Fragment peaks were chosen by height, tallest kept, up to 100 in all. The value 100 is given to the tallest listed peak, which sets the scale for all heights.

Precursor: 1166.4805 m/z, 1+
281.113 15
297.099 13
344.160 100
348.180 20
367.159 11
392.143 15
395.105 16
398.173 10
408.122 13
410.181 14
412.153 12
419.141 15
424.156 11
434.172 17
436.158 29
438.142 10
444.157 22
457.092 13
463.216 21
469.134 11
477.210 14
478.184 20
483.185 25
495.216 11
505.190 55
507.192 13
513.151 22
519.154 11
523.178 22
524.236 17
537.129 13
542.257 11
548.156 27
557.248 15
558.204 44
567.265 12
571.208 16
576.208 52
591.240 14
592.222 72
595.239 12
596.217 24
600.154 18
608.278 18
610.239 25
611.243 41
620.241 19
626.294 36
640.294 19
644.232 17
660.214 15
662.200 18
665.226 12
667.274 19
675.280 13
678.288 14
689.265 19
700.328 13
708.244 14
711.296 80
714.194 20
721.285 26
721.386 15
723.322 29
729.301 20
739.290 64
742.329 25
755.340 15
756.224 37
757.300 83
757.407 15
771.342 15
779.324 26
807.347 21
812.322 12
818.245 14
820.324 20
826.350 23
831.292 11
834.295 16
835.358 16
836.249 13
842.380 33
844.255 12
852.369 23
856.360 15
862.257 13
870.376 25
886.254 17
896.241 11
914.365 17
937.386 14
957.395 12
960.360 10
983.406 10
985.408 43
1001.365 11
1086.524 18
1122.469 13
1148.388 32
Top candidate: ETEYSFLDY
Match confidence: confident
PTMs: none; Chemical formula: C54H71N9O20; Error: -7.1 ppm; Share of listed intensity explained: 27%; Cleavages seen: 6 of 8; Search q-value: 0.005; Source protein: Copine-1 (CPNE1, Q99829); Position in protein: 269-277; Protein's organism: Homo sapiens; Order not shown by the fragments: E1-E3
Assigned peaks: [(297.099, "y2"), (410.181, "y3"), (463.216, "int SFLD"), (505.190, "b4-H2O"), (523.178, "b4"), (557.248, "y4"), (592.222, "b5-H2O"), (610.239, "b5"), (626.294, "y5-H2O"), (729.301, "a6"), (739.290, "b6-H2O"), (757.300, "b6"), (807.347, "y6"), (842.380, "a7"), (852.369, "b7-H2O"), (870.376, "b7"), (957.395, "a8"), (985.408, "b8")]

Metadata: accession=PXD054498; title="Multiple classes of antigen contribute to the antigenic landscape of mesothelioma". Sampled organism(s): Homo sapiens. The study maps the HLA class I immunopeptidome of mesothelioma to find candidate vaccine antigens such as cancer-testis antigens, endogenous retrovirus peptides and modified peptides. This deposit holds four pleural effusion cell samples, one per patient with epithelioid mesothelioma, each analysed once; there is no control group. Experimental condition: material: pleural effusion cells; clinical group: epithelioid malignant pleural mesothelioma; extract: HLA class I peptides (W6/32 immunoprecipitation). The workflow contained no protease digestion step. MS instrument: Bruker Daltonics timsTOF series.